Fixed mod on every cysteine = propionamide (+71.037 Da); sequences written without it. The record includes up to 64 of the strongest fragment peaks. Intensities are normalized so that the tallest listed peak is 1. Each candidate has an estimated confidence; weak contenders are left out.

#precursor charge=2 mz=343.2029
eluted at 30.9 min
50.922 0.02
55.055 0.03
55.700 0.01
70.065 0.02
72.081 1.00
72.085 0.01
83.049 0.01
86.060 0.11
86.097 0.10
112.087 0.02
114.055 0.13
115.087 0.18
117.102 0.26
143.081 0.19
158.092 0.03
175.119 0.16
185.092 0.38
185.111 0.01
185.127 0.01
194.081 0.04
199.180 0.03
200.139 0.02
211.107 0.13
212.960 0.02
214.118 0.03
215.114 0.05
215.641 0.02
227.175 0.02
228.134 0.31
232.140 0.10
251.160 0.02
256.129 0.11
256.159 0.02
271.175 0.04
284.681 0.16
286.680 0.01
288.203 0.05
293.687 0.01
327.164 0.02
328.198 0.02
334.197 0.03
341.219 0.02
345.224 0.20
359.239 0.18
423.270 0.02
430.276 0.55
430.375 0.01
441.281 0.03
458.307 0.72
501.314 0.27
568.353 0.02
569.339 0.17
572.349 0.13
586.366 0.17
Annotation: 175.119: y1 +R, 288.203: y2 +I, 359.239: y3 +A, 430.276: y4 +A, 215.641: y4 2+, 501.314: y5 +A, 251.160: y5 2+, 572.349: y6 +A, 286.680: y6 2+, 114.055: b1 +(+42.01)-A, 185.092: b2 +A, 256.129: b3 +A, 327.164: b4 +A, 158.092: y1-NH3, 271.175: y2-NH3, 86.060: a1, 228.134: a3, 334.197: precursor-H2O 2+, 115.087: int. AA-CO, 143.081: int. AA, 185.127: int. AI, 214.118: int. AAA, 86.097: immonium L/I, 112.087: immonium R-NH3
Proposed sequence: (+42.01)-AAAAAIR
Match confidence: weak
Alternatives: (+42.01)-AAAAALR, weak
The sequence fits with Ile and with Leu.

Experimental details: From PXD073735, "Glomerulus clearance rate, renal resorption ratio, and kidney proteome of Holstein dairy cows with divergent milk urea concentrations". The material is from Bos taurus. Conditions of this sample: strain: German Holstein; material: kidney cortex and medulla; medium: total mixed ration, 15% crude protein. The proteins were cleaved with trypsin. Acquisition was done on Q Exactive HF.